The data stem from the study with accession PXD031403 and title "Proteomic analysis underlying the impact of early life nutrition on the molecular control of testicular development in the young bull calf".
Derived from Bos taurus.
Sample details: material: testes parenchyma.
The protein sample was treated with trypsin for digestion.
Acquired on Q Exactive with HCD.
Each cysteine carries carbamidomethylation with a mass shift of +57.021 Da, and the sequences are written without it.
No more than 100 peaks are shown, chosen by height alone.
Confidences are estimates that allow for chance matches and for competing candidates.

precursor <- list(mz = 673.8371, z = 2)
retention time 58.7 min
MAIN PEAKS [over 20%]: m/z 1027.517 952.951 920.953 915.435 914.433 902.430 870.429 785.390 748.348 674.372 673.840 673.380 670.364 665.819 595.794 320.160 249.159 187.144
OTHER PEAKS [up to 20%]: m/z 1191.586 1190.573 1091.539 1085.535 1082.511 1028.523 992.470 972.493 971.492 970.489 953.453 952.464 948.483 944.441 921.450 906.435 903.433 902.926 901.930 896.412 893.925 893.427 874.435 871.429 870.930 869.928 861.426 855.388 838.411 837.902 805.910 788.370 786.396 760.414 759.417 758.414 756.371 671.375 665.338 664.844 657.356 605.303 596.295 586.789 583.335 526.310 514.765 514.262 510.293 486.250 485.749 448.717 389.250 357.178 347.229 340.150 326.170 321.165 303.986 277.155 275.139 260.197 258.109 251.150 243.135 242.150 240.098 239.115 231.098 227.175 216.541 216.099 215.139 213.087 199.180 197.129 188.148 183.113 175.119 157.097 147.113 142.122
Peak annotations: 175.119 y1 | 389.250 y3 | 526.310 y4 | 583.335 y5 | 670.364 y6 | 785.390 y7 | 914.433 y8 | 1027.517 y9 | 514.262 y9++ | 1190.573 y10 | 595.794 y10++ | 157.097 b2 | 320.160 b3 | 586.789 b11++ | 448.717 y8-H2O++ | 673.840 p++ | 321.165 b3 isotope | 514.765 y9++ isotope | 596.295 y10++ isotope | 786.396 y7 isotope | 915.435 y8 isotope | 1028.523 y9 isotope | 1191.586 y10 isotope
Best candidate: GVYLEDSGHTLR - confident
Formula: C58H91N17O20
Theoretical neutral mass: 1345.6626 Da
Share of listed intensity explained: 35%
Backbone bonds with an ion: 9 of 11
From protein: Peroxiredoxin-4 (PRDX4, Q9BGI2)
Residues: 192-203
Species: Bos taurus
Specificity: one end was not made by the enzyme